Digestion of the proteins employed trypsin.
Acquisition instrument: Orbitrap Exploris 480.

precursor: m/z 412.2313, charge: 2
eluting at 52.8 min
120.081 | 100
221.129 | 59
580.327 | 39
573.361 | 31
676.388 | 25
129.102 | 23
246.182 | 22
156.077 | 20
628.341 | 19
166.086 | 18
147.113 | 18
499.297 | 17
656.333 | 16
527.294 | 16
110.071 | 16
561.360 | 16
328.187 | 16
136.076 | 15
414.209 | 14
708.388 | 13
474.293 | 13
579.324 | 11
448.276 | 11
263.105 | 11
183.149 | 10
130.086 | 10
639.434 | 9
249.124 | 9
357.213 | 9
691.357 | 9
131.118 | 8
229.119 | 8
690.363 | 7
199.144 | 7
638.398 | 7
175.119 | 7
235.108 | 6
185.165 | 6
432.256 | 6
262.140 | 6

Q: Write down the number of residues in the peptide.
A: 7 residues in total.

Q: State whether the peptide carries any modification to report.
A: No, there is none to report.

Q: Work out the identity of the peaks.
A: 147.11 (y_1); 246.18 (y_2); 448.28 (y_4); 561.36 (y_5); 676.39 (y_6); 263.11 (b_2); 129.10 (y_1-H2O); 130.09 (y_1-NH3); 235.11 (a_2); 120.08 (Imm-F)

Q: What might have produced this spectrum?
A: FDITTVK
ID confidence: firm, 98%

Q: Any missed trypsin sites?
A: None were missed.